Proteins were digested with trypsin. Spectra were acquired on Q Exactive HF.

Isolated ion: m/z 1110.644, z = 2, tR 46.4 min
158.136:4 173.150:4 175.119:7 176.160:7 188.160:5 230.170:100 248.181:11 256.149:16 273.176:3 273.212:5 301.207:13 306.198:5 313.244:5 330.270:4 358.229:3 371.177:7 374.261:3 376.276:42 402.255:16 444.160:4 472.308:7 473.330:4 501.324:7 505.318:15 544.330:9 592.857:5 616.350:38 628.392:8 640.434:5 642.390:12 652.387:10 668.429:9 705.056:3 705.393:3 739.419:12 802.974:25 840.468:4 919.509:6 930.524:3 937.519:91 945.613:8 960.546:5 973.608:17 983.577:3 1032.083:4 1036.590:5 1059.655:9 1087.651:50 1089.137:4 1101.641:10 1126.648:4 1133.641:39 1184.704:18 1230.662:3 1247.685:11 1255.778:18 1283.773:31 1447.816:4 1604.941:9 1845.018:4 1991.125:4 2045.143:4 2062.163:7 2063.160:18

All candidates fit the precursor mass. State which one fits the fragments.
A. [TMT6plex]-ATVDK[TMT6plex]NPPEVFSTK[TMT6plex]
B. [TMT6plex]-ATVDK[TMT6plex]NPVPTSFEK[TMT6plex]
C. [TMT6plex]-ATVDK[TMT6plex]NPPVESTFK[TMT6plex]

Candidate B.

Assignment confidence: near certain, 99%
Peak identities: intact tag 230.17; y6 937.52; b6 1087.65; y1 376.28; y8 1133.64; b4 616.35; b8 1283.77; y10^2+ 802.97; b7 1184.70; a8 1255.78; b5 973.61; b2 402.26; y2 505.32; b1 301.21; y4 739.42; b8^2+ 642.39; y9 1247.69; y3 652.39; prec-H2O^2+ 1101.64; a6 1059.66; int K[TMT6plex]NPV 668.43; y10 1604.94; a5 945.61; int K[TMT6plex]N 472.31; b3 501.32; y6-H2O 919.51; b7^2+ 592.86; a1 273.21; y13^2+ 960.55; y7 1036.59; a3 473.33; b13 1845.02; y5 840.47; y9-NH3 1230.66; a2 374.26